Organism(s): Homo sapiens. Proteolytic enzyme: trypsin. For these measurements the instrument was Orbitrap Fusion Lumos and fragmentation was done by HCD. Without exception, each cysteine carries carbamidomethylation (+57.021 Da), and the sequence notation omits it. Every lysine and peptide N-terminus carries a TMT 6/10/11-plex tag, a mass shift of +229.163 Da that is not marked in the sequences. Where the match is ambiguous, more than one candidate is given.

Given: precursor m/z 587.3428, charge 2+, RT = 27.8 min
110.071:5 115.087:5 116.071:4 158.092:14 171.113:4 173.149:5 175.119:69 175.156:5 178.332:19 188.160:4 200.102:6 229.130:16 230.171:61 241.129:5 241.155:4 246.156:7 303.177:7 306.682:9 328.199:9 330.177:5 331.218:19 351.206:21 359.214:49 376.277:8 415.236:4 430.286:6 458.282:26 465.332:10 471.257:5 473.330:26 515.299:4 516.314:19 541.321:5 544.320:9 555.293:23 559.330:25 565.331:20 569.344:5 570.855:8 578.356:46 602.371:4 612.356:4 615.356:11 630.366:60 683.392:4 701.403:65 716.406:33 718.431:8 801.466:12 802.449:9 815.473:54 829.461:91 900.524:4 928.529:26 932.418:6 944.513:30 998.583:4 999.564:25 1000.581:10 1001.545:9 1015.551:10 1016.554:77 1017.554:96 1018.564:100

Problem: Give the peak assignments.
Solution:
* 158.092 = y1-NH3
* 171.113 = VA internal
* 175.119 = y1
* 200.102 = AQ internal
* 229.130 = y2-NH3
* 230.171 = tag ion
* 246.156 = y2
* 328.199 = y3-NH3
* 331.218 = a1
* 359.214 = b1
* 430.286 = a2
* 458.282 = b2
* 541.321 = b3-H2O
* 544.320 = y5
* 559.330 = b3
* 602.371 = a4
* 612.356 = b4-H2O
* 615.356 = y6
* 630.366 = b4
* 683.392 = b5-H2O
* 701.403 = b5
* 716.406 = y7
* 801.466 = a6
* 815.473 = y8
* 829.461 = b6
* 928.529 = b7
* 999.564 = b8

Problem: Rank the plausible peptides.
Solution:
  EVTAAQVAR, probability 99%

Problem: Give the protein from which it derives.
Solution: CCR4-NOT transcription complex subunit 1 (CNOT1, A5YKK6), residues 284 to 292.